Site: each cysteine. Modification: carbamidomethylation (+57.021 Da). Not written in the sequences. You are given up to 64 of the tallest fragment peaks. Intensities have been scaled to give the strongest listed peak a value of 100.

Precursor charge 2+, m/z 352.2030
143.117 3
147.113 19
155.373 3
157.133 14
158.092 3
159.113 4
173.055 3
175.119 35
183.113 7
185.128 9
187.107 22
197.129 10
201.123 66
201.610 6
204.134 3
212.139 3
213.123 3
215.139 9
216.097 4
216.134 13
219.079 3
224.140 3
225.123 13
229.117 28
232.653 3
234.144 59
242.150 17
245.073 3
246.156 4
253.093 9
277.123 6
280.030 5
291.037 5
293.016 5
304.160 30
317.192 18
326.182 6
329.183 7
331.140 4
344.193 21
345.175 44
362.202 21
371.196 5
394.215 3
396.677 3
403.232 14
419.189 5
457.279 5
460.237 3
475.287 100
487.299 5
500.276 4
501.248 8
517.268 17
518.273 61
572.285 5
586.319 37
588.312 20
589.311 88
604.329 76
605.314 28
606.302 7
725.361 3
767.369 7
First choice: VEGITGK - 0.65; else VEIGTGK - 0.05; else something unlisted - 0.30
These differ by one swap of neighbours.
Labelled peaks (first sequence):
* 147.113 = y(1)
* 187.107 = y(2)-NH3
* 201.123 = a(2)
* 204.134 = y(2)
* 229.117 = b(2)
* 329.183 = int. GITG
* 457.279 = y(5)-H2O
* 475.287 = y(5)
* 500.276 = b(5)
* 586.319 = y(6)-H2O
* 604.329 = y(6)

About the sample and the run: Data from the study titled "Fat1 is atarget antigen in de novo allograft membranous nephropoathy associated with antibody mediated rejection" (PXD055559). The sample was obtained from Homo sapiens. The sample: material: kidney allograft glomeruli (laser-microdissected, FFPE). The digestion used trypsin. The instrument was Q Exactive.